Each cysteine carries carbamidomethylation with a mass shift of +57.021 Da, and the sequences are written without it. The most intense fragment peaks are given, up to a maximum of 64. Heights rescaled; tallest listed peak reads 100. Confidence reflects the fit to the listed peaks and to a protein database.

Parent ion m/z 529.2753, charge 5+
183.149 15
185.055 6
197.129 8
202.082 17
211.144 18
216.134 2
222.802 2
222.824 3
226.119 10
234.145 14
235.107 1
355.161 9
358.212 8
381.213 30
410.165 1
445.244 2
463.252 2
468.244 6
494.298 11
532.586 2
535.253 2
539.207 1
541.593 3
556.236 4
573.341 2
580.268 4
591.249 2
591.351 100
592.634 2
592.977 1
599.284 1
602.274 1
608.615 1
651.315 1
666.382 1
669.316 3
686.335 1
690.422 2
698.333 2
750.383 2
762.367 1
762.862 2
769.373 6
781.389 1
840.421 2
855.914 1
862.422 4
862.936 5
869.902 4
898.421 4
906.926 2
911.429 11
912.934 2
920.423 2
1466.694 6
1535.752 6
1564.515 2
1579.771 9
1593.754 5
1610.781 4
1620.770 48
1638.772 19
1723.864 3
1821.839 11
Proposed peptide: SNPQELVVPVIGGHSGETIVPLFSK plus a calcium ion in place of two protons (+37.947 Da), site not determined [high, 90%]
Labelled peaks: 234.145 is y2 +SK | 381.213 is y3 +F | 494.298 is y4 +L | 591.351 is y5 +P | 690.422 is y6 +V | 1466.694 is y14 | 1579.771 is y15 +I | 592.634 is y17 3+ +PV | 202.082 is b2 +SN | 556.236 is b5 +PQE | 669.316 is b6 +L | 869.902 is b17 2+ | 920.423 is b18 2+ +T | 216.134 is y2-H2O | 573.341 is y5-H2O | 781.389 is y15-H2O 2+ | 185.055 is b2-NH3 | 410.165 is b4-NH3 | 539.207 is b5-NH3 | 651.315 is b6-H2O | 750.383 is b7-H2O | 1821.839 is b18-H2O | 911.429 is b18-H2O 2+ | 183.149 is int(PL-CO) | 197.129 is int(VP) | 211.144 is int(PL) | 226.119 is int(PQ) | 235.107 is int(FS) | 355.161 is int(PQE) | 358.212 is int(PLF) | 445.244 is int(PLFS) | 468.244 is int(PQEL) | 666.382 is int(PQELVV)

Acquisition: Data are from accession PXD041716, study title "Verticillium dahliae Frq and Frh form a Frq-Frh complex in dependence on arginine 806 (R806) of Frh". Origin (species): Verticillium dahliae JR2. enzyme=trypsin. Acquired on Q Exactive HF. Processing: isotope clusters collapsed and converted to charge 1; other peaks left as measured.